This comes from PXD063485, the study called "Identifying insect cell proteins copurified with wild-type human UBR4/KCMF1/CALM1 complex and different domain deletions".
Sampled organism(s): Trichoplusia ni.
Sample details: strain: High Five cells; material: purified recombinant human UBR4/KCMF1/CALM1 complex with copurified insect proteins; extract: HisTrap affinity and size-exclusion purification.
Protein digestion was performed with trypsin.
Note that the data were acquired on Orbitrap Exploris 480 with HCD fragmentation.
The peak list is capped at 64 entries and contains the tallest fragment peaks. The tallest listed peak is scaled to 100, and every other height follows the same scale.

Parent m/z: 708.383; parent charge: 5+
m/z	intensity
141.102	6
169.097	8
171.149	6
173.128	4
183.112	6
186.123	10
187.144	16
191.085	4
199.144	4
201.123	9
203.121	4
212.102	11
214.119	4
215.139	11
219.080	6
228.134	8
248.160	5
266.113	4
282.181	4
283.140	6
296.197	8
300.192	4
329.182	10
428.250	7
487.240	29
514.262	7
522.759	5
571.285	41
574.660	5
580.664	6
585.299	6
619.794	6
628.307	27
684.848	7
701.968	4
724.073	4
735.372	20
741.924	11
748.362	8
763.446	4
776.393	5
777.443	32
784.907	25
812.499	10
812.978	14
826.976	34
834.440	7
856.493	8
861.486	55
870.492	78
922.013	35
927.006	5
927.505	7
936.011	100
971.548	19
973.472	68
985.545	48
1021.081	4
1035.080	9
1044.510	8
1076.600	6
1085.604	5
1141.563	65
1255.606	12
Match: LTRLLGTGLSGARGEAVSMVVTLNPAPQYAHETK - near certain
Theoretical neutral mass: 3536.8773 Da | Matched intensity: 89% | Bond coverage: 19 of 33 | Protein match: Kinesin-like protein KIF20B isoform X1 (LOC113499871, A0A7E5W7P1) | Measured neutral mass: 3536.879 Da | Residues whose order the peaks leave open: L1-T2, L4-G8, L9-E15, P27-Q28, H31-E32, T33-K34
Peak identities:
mz,ion
141.102,PA-CO internal
169.097,PA internal
171.149,VV-CO internal
173.128,LS-CO internal
183.112,LS-H2O internal
186.123,b3^2+
187.144,a2
191.085,SM-CO internal
199.144,VV internal
201.123,LS internal
212.102,NP internal
215.139,b2
219.080,SM internal
228.134,LN internal
248.160,y2
282.181,VVT-H2O internal
283.140,NPA internal
300.192,VVT internal
329.182,TLN internal
428.250,VTLN internal
487.240,y8^2+
514.262,y4
522.759,y9^2+
571.285,y10^2+
580.664,b18^3+
585.299,y5
619.794,y11-NH3^2+
628.307,y11^2+
684.848,y12^2+
724.073,b22^3+
735.372,y13^2+
741.924,b15^2+
748.362,y6
776.393,y14-NH3^2+
777.443,b16^2+
784.907,y14^2+
812.499,b8
826.976,b17^2+
834.440,y15^2+
861.486,b18-H2O^2+
870.492,b18^2+
927.006,b19-H2O^2+
927.505,b19-NH3^2+
936.011,b19^2+
973.472,y8
985.545,b20^2+
1035.080,b21^2+
1044.510,y9
1076.600,b22-H2O^2+
1085.604,b22^2+
1141.563,y10
1255.606,y11